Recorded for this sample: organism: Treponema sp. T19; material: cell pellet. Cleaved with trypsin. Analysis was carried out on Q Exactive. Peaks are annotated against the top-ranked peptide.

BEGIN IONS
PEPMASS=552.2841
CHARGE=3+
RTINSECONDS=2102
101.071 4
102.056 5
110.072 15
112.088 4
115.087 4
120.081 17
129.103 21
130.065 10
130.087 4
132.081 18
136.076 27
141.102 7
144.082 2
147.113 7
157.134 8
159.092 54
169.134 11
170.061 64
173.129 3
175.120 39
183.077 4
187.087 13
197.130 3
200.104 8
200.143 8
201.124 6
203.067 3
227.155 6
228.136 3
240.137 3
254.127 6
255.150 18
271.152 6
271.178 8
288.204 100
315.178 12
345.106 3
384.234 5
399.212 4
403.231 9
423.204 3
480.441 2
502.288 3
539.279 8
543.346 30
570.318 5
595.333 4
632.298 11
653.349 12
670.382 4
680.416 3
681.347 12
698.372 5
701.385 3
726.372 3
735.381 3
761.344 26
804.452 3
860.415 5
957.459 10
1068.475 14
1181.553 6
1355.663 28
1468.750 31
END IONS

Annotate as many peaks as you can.
| m/z | ion |
|---|---|
| 175.120 | y1 +R |
| 288.204 | y2 +L |
| 403.231 | y3 +D |
| 632.298 | y5 +ND |
| 761.344 | y6 +E |
| 860.415 | y7 +V |
| 957.459 | y8 +P |
| 1355.663 | y11 +NRQ |
| 1468.750 | y12 +I |
| 570.318 | b4 |
| 698.372 | b5 +Q |
| 271.178 | y2-NH3 |
| 1068.475 | y9-NH3 |
| 726.372 | y12-NH3(2+) |
| 681.347 | b5-NH3 |
| 670.382 | a5 |
| 169.134 | int PV-CO |
| 197.130 | int PV |
| 228.136 | int IN |
| 271.152 | int NR |
| 345.106 | int NDD |
| 384.234 | int INR |
| 399.212 | int NRQ |
| 101.071 | imm(Q) |
| 102.056 | imm(E) |
| 112.088 | imm(R-NH3) |
| 159.092 | imm(W) |

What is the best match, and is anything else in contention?
WINRQPVENDDLR
ID confidence: 99%

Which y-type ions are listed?
y1, y2, y3, y5, y6, y7, y8, y11 and y12.

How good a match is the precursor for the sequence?
Theoretical m/z = 552.2814, thus error = +4.9 ppm.

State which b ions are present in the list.
b4 and b5.